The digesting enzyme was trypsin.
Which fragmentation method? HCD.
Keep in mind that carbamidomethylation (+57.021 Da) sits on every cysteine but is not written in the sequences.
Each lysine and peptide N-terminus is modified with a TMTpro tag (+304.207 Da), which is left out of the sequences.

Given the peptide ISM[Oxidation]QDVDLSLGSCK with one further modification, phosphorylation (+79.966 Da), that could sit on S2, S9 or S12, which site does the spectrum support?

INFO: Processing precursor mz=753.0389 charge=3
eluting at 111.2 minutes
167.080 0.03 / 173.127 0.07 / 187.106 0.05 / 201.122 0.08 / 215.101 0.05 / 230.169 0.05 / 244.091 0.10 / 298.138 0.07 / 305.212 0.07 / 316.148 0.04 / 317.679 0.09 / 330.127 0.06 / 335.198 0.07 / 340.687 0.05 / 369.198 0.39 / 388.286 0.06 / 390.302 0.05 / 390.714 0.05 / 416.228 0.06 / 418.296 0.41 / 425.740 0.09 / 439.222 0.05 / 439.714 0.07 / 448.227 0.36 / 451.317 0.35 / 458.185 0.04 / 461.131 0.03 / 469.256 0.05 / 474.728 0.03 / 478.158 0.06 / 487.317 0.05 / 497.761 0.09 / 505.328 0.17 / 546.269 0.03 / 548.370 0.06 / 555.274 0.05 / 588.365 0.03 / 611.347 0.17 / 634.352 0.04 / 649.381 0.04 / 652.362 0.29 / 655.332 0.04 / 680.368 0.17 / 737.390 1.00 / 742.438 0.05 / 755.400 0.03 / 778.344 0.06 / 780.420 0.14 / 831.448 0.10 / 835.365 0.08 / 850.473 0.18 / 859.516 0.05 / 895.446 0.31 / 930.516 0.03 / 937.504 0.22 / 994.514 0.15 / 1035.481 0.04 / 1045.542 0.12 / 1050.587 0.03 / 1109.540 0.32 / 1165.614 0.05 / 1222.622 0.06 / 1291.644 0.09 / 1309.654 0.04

The site is S12, that is, ISM[Oxidation]QDVDLSLGS[Phospho]CK. Modification at S12 explains y3 at 778.344, y4 at 835.365 and b9 at 1309.654; modification at S9 does not. b3 at 652.362, b5 at 895.446 and b7 at 1109.540 can be matched with the modification on S12, but not with it on S2.

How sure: 99%
Fragment ions:
451.317 y1 +K
611.347 y2 +C
778.344 y3 +S[Phospho]
835.365 y4 +G
474.728 y5^2 +L
1035.481 y6 +S
418.296 b1 +I
505.328 b2 +S
652.362 b3 +M[Oxidation]
780.420 b4 +Q
895.446 b5 +D
994.514 b6 +V
1109.540 b7 +D
1222.622 b8 +L
1309.654 b9 +S
680.368 y3-H3PO4
340.687 y3-H3PO4^2
737.390 y4-H3PO4
369.198 y4-H3PO4^2
850.473 y5-H3PO4
425.740 y5-H3PO4^2
937.504 y6-H3PO4
469.256 y6-H3PO4^2
1050.587 y7-H3PO4
1165.614 y8-H3PO4
487.317 b2-H2O
588.365 b3-CH4SO
634.352 b3-H2O
831.448 b5-CH4SO
930.516 b6-CH4SO
1045.542 b7-CH4SO
1291.644 b9-H2O
390.302 a1
173.127 internal LS-CO
187.106 internal DV-CO
201.122 internal LS
215.101 internal DV
244.091 internal QD
298.138 internal DLS-H2O
316.148 internal DLS
330.127 internal DVD
458.185 internal QDVD
478.158 internal SM[Oxidation]QD
305.212 tag ion